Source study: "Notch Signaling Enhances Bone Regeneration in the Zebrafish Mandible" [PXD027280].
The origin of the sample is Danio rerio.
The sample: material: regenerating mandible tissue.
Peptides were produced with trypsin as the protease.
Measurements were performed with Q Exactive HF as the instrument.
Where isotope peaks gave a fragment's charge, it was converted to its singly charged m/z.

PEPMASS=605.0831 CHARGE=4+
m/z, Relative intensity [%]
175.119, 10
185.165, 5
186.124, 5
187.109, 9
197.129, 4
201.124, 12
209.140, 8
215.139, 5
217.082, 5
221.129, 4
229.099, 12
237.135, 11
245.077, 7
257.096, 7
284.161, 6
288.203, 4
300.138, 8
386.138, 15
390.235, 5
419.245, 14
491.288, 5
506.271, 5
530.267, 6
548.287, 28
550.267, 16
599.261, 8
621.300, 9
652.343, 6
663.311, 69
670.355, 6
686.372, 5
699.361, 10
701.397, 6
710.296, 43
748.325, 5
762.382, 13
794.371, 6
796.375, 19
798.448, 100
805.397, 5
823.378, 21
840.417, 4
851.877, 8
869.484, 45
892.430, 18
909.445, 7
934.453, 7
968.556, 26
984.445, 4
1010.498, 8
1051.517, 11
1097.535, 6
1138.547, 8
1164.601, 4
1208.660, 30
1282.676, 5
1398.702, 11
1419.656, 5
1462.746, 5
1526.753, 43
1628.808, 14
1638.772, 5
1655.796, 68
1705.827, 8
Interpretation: VSMVTKPTYTELVVAPSVRPDK (prob. 60%) / anything else (prob. 40%)
Precursor neutral mass: 2416.303 Da
Fragment annotation:
  187.109 b2
  284.161 int PSV
  300.138 b3-H2O
  652.343 int PSVRPD
  701.397 y6
  798.448 y7
  869.484 y8
  968.556 y9